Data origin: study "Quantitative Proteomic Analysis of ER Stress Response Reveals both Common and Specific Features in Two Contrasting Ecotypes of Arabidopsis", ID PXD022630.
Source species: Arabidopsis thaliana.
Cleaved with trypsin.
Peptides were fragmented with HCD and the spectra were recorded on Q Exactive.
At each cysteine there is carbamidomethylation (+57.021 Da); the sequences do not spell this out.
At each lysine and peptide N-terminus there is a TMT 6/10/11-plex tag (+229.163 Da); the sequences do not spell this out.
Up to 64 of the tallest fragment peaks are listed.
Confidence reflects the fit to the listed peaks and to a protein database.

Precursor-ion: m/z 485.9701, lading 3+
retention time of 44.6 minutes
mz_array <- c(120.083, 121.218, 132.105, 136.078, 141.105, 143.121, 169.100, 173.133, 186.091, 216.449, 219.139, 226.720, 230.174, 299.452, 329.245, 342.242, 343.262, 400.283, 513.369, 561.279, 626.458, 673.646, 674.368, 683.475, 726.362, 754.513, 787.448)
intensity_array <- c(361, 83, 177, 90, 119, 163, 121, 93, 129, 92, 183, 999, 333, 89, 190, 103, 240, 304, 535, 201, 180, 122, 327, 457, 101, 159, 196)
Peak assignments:
132.105 → y1+
219.139 → y2+
329.245 → b1+
400.283 → b2+
513.369 → b3+
626.458 → b4+
683.475 → b5+
754.513 → b6+
186.091 → internal AGG
230.174 → cleaved tag
Assignment: VAILGAAGGIGQSL
Certainty: 99%
Molecular formula: C62[13C]4H115N16[15N]O19 | Mass error: +15.4 ppm | Observed mass: 1454.888 Da